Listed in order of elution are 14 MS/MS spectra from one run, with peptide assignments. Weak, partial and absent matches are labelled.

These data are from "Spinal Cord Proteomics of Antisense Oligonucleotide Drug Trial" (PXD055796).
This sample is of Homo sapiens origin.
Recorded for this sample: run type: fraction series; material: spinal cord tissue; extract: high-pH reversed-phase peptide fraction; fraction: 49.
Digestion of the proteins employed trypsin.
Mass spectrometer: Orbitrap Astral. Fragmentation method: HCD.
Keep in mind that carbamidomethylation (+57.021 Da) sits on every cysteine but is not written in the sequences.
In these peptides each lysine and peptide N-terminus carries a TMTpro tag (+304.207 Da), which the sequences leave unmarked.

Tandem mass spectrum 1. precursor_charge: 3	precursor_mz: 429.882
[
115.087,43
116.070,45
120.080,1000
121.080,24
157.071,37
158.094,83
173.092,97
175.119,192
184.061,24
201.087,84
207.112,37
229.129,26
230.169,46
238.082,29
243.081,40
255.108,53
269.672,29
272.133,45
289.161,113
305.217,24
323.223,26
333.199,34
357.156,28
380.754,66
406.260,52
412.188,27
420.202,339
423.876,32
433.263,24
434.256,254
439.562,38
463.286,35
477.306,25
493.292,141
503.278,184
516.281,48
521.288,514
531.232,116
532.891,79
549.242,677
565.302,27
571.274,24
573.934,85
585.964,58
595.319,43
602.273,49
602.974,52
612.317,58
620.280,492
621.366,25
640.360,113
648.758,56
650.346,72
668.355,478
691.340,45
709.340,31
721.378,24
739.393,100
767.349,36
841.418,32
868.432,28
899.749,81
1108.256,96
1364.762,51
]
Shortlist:
* ESFAEMNR (confidence 0.99)
Fragment annotation: imm F at 120.080 | y1-NH3 at 158.094 | int. AE-CO at 173.092 | y1 at 175.119 | int. AE at 201.087 | y2-NH3 at 272.133 | y2 at 289.161 | tag ion at 305.217 | a1 at 406.260 | y3 at 420.202 | p-H2O 3+ at 423.876 | b1 at 434.256 | a2 at 493.292 | b2-H2O at 503.278 | b2 at 521.288 | y4-H2O at 531.232 | y4 at 549.242 | y5-H2O at 602.273 | y5 at 620.280 | a3 at 640.360 | b3-H2O at 650.346 | b3 at 668.355 | b4-H2O at 721.378 | b4 at 739.393 | y6 at 767.349 | b5 at 868.432

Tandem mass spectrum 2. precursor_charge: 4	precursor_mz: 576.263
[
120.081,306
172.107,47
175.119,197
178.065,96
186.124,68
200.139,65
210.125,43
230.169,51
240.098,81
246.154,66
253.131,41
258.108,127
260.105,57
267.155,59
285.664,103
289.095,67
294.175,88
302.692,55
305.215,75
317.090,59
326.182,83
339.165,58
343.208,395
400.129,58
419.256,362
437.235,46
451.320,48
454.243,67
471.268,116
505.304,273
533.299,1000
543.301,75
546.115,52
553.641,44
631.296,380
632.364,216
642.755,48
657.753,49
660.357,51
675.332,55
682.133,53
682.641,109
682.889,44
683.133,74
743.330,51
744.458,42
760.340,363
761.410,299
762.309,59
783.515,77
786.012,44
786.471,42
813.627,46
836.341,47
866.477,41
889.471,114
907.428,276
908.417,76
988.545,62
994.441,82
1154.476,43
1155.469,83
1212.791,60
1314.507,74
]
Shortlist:
* NNVEQVCCSFECQPAR (confidence 0.99)
Fragment annotation: imm F at 120.081 | y3 2+ at 172.107 | y1 at 175.119 | int. EQ-H2O at 240.098 | y2 at 246.154 | int. EQ at 258.108 | int. VC at 260.105 | int. CQ at 289.095 | tag ion at 305.215 | y3-NH3 at 326.182 | y3 at 343.208 | b1 at 419.256 | y4-NH3 at 454.243 | y4 at 471.268 | a2 at 505.304 | b2 at 533.299 | y5 at 631.296 | b3 at 632.364 | y10 2+ at 657.753 | y6 at 760.340 | b4 at 761.410 | y12-H2O 2+ at 762.309 | b5 at 889.471 | b6 at 988.545 | y8 at 994.441 | y9 at 1154.476 | y10 at 1314.507

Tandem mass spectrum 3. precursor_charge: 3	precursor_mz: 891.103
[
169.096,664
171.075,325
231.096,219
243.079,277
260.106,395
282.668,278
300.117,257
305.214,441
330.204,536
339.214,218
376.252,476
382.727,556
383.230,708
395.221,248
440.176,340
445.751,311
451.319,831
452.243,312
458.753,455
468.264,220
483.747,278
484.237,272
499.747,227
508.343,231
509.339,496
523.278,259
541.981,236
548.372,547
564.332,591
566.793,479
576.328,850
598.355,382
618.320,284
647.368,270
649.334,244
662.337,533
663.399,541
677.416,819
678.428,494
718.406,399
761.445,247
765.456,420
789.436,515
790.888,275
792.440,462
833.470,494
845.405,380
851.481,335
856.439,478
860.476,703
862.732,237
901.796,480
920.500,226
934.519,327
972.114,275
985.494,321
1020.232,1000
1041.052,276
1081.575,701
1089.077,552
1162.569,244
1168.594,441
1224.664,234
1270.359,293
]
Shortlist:
* SATLSSTESTASEMQEEM[Oxidation]K (confidence 0.90)
Fragment annotation: tag ion at 305.214 | y1 at 451.319 | y5-H2O 2+ at 483.747 | y5-NH3 2+ at 484.237 | b3 at 564.332 | y2 at 598.355 | y3-CH4SO at 663.399 | b4 at 677.416 | y4-CH4SO at 792.440 | b6-H2O at 833.470 | b6 at 851.481 | y4 at 856.439 | y5-CH4SO at 920.500 | b7-H2O at 934.519 | b8 at 1081.575 | b9 at 1168.594

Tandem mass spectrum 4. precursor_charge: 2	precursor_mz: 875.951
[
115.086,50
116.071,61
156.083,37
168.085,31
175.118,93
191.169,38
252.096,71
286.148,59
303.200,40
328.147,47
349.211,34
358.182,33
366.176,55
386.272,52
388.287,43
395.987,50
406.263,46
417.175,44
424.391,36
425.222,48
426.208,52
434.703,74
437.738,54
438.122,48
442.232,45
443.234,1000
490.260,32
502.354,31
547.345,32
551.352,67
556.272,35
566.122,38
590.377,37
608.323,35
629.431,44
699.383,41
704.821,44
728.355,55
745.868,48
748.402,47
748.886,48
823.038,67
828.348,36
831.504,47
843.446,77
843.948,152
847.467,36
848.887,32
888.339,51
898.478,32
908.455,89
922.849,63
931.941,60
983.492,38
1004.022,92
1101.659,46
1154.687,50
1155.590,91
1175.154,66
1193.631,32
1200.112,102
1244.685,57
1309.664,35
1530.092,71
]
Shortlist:
* ELESM[Oxidation]IGIDPGNR (confidence 0.90)
Fragment annotation: y1 at 175.118 | a1 at 406.263 | y4-H2O at 425.222 | y4-NH3 at 426.208 | y4 at 443.234 | b2 at 547.345 | y7 at 728.355 | p-CH4SO 2+ at 843.948 | b8 at 1193.631

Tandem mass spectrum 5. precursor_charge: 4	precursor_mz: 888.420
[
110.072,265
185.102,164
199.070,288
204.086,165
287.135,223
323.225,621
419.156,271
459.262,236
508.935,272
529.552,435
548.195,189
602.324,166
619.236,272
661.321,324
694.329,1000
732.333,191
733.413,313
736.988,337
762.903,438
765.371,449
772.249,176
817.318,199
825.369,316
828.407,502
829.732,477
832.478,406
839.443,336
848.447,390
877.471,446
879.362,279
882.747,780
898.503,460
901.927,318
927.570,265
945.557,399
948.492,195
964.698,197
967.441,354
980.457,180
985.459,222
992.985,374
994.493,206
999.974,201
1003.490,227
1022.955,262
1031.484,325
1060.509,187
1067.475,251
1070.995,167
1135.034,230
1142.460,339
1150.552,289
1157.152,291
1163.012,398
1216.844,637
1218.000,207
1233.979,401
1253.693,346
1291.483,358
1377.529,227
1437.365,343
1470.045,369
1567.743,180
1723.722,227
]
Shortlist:
* KQDDADQDMM[Oxidation]MAGMASQAAQEAEINAR (confidence 0.50)
* KQDDADQDMMM[Oxidation]AGMASQAAQEAEINAR (confidence 0.05)
Fragment annotation, assuming the first: y5 at 602.324 | b8 2+ at 762.903 | b9 2+ at 828.407 | b10 2+ at 901.927 | b11 2+ at 967.441 | b13-NH3 2+ at 1022.955 | b13 2+ at 1031.484

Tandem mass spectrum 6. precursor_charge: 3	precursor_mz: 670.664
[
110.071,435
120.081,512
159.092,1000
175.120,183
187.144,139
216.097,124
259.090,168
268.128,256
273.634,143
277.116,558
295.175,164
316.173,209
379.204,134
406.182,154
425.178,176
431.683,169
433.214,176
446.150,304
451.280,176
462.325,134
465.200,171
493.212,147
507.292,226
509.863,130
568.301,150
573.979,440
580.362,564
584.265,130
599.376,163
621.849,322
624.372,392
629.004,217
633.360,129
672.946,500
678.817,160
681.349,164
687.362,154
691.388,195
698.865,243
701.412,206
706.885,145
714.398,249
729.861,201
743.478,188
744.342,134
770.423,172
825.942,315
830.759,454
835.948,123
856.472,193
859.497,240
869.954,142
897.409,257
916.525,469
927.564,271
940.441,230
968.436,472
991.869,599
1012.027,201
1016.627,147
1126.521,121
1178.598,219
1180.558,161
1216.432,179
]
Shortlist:
* M[Oxidation]NESDAWFEEK (confidence 0.90)
Fragment annotation: imm F at 120.081 | imm W at 159.092 | y2 at 580.362 | y3-H2O at 691.388 | y4 at 856.472 | b5 at 897.409 | a6 at 940.441 | b6 at 968.436

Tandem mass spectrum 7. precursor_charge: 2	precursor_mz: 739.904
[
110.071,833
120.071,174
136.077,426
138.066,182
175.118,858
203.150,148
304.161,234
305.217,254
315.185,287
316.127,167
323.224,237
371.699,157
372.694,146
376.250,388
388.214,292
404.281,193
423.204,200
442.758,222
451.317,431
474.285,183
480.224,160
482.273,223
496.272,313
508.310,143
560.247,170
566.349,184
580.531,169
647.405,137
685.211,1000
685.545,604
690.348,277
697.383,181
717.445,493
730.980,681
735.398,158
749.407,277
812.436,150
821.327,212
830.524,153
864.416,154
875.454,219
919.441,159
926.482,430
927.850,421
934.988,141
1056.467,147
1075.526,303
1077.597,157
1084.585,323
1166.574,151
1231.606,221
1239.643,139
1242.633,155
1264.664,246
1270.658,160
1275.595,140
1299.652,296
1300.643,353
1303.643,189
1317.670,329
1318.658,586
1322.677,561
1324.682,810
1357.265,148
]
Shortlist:
* VAELLSEEER (confidence 0.90)
Fragment annotation: y1 at 175.118 | y2 at 304.161 | b1 at 404.281 | b4 at 717.445 | b5 at 830.524 | y7 at 875.454 | y9 at 1075.526

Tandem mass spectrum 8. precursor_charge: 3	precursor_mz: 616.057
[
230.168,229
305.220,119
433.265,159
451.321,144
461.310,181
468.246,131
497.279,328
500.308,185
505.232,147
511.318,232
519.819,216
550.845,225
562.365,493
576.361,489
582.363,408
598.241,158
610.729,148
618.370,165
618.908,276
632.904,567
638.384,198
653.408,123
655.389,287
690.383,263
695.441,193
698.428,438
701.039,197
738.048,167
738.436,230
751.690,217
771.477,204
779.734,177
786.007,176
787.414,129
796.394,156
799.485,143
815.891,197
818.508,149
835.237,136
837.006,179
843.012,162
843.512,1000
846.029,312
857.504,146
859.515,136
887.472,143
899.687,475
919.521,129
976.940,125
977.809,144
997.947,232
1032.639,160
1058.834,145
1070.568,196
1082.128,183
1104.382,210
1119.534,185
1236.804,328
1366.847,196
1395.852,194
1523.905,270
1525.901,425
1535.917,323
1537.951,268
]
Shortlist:
* GRPGPIGVLLMK (confidence 0.90)
Fragment annotation: b6-NH3 2+ at 433.265 | y1 at 451.321 | b8-NH3 2+ at 511.318 | b8 2+ at 519.819 | b9 2+ at 576.361 | y2 at 582.363 | b10 2+ at 632.904 | b4-NH3 at 655.389 | y3 at 695.441 | b11 2+ at 698.428 | b11 at 1395.852

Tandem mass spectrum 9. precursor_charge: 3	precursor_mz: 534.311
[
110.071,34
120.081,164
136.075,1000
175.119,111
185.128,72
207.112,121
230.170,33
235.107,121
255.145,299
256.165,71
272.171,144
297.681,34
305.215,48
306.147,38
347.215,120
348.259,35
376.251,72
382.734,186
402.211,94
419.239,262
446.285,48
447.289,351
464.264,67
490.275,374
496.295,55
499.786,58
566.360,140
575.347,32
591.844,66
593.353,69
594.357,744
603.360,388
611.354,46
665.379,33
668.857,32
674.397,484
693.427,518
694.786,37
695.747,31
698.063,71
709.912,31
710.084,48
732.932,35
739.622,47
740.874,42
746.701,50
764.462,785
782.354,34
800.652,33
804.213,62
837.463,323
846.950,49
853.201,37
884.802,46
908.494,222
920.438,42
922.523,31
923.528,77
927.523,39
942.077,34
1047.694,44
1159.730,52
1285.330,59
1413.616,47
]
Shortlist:
* AAFVAYALAFPR (confidence 0.99)
Fragment annotation: imm F at 120.081 | imm Y at 136.075 | y1 at 175.119 | int. AL at 185.128 | int. AY-CO at 207.112 | int. AY at 235.107 | y2-NH3 at 255.145 | int. ALA at 256.165 | y2 at 272.171 | tag ion at 305.215 | int. AYA at 306.147 | a1 at 348.259 | b1 at 376.251 | y3-NH3 at 402.211 | y3 at 419.239 | b2 at 447.289 | y4 at 490.275 | a3 at 566.360 | b3 at 594.357 | y5 at 603.360 | y6 at 674.397 | b4 at 693.427 | b5 at 764.462 | y7 at 837.463 | y8 at 908.494 | b6 at 927.523

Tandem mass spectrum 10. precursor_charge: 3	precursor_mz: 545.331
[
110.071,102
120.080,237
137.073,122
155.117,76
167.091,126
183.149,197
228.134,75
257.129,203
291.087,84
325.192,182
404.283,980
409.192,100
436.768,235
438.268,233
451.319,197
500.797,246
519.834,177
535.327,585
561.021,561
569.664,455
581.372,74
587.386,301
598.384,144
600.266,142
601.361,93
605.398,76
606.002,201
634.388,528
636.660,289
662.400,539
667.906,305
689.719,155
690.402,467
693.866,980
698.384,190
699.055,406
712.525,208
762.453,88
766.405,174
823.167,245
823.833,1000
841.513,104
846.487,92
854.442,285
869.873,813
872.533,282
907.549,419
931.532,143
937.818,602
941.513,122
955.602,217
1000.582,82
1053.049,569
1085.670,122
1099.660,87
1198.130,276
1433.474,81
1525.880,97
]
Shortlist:
* VMVQPINLIFR (confidence 0.99)
Fragment annotation: imm F at 120.080 | b1 at 404.283 | y7 2+ at 436.768 | int. VQPI at 438.268 | y8 2+ at 500.797 | b2 at 535.327 | b3 at 634.388 | y5 at 662.400 | b4 at 762.453 | y7 at 872.533 | y8 at 1000.582 | y9 at 1099.660

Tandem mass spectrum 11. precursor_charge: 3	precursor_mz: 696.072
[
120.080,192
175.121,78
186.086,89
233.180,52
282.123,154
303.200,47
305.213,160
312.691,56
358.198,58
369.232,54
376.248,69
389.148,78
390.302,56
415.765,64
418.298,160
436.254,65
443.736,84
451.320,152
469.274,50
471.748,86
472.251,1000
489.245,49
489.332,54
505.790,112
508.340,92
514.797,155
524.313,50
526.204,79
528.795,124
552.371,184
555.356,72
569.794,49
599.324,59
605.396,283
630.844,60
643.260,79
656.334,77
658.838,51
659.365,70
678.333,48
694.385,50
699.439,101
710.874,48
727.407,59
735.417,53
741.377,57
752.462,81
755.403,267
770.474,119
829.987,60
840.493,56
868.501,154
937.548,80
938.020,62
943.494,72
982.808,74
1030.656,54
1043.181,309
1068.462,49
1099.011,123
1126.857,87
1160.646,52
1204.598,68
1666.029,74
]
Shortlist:
* IHCLDILFAFTK (confidence 0.99)
Fragment annotation: imm F at 120.080 | tag ion at 305.213 | b3 2+ at 358.198 | int. CLD at 389.148 | a1 at 390.302 | b1 at 418.298 | y1 at 451.320 | b5 2+ at 472.251 | int. HCLD at 526.204 | b6 2+ at 528.795 | y2 at 552.371 | b2 at 555.356 | b9 2+ at 694.385 | y3 at 699.439 | y4-H2O at 752.462 | y4 at 770.474 | b5 at 943.494

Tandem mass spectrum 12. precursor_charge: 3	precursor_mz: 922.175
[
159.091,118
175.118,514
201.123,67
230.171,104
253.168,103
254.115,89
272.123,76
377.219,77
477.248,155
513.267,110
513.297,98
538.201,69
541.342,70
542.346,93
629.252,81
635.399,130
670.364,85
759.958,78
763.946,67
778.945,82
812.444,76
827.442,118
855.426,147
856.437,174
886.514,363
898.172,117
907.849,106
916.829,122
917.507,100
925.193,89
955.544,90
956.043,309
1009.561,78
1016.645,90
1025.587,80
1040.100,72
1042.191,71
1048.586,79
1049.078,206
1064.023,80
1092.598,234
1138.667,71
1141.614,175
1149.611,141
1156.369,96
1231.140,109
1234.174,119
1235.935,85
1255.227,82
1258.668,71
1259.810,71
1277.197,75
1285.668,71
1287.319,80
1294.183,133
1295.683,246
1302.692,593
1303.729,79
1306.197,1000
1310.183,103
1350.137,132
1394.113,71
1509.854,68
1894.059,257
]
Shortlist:
* YNSWPSSLQELLRPTFPGVIR (confidence 0.90)
Fragment annotation: imm W at 159.091 | y1 at 175.118 | int. PSS at 272.123 | int. PSSLQ at 513.267 | y9-NH3 2+ at 513.297 | y5 at 541.342 | b4 at 855.426 | y8 at 886.514 | y17 2+ at 955.544 | y9-NH3 at 1025.587 | y18 2+ at 1048.586 | y10-NH3 at 1138.667 | b20 2+ at 1295.683

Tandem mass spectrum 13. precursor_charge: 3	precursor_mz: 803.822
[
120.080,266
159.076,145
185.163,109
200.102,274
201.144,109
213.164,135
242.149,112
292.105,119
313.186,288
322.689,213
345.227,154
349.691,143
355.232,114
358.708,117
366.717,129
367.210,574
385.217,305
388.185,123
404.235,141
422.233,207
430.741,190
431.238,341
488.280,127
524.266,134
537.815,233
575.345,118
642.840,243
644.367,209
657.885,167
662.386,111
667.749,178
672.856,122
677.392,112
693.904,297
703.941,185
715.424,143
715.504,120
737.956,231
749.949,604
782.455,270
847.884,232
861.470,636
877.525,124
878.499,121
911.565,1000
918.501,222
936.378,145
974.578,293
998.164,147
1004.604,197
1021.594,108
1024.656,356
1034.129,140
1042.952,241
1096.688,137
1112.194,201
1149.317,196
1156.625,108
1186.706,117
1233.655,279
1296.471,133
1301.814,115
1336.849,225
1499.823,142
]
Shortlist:
* AQASAQLVIQALPSVLINIR (confidence 0.90)
Fragment annotation: int. AQL at 313.186 | y3-NH3 at 385.217 | b3 at 575.345 | b4-H2O at 644.367 | b4 at 662.386 | b6 at 861.470 | y8 at 911.565 | b7 at 974.578 | y9 at 1024.656 | b9 at 1186.706 | y12 at 1336.849

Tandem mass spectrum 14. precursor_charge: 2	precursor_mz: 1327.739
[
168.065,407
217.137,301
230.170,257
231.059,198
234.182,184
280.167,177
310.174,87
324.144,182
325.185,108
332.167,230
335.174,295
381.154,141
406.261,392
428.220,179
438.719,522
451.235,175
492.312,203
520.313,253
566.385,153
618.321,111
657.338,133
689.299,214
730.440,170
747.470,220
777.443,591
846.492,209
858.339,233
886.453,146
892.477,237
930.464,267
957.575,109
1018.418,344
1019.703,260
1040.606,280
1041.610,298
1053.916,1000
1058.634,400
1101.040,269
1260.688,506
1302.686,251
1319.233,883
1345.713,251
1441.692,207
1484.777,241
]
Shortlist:
* TNPLNITLPFSFIDYYK (confidence 0.90)
Fragment annotation: b1 at 406.261 | a2 at 492.312 | b2 at 520.313 | b4 at 730.440 | y3 at 777.443 | y4 at 892.477 | b6 at 957.575 | b7-H2O at 1040.606 | b7-NH3 at 1041.610 | b7 at 1058.634 | p-NH3 2+ at 1319.233